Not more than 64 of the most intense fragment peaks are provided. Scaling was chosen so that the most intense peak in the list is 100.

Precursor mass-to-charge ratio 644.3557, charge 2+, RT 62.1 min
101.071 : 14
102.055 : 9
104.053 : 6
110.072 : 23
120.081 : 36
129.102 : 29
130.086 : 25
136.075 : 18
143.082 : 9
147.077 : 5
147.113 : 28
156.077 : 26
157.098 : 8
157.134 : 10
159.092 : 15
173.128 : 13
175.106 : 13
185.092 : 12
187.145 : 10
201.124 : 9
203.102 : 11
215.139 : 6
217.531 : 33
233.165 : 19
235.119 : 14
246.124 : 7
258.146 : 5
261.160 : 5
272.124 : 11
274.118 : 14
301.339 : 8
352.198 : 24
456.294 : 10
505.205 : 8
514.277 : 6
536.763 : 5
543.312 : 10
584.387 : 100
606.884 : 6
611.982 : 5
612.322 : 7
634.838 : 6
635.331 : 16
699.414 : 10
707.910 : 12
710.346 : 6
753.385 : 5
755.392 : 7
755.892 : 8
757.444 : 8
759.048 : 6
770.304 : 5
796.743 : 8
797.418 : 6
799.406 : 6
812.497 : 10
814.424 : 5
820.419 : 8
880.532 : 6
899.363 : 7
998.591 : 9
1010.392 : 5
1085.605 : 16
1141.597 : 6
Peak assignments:
ion	m/z
y1 +K	147.113
y5	584.387
y6 +D	699.414
y7 +L	812.497
y9 +SW	1085.605
y9²⁺	543.312
b2 +TT	203.102
b10	1141.597
y1-H2O	129.102
y1-NH3	130.086
y2-NH3	201.124
b2-H2O	185.092
b3-H2O	272.124
a2	175.106
immonium W	159.092
Putative peptide: TTSWLDPRLAK [99%]
Formula: C58H94N16O17
Cleavages seen: 5 of 10
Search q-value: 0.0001
Measured neutral mass: 1286.697 Da

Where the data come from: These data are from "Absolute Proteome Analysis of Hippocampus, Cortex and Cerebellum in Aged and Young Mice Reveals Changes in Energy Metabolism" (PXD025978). Organism: Mus musculus. Label-free total protein approach proteomics comparing young (1 month) and aged (22 month) mouse brains. Hippocampus, frontal cortex and cerebellum from five animals per age group were analysed to assess age-related changes in energy metabolism and neurotransmission proteins. Sample conditions: strain: C57BL/10J; extract: SDS lysate, MED FASP LysC and trypsin digest. Peptides were generated by digestion with trypsin. Acquisition details: instrument Q Exactive HF, fragmentation HCD.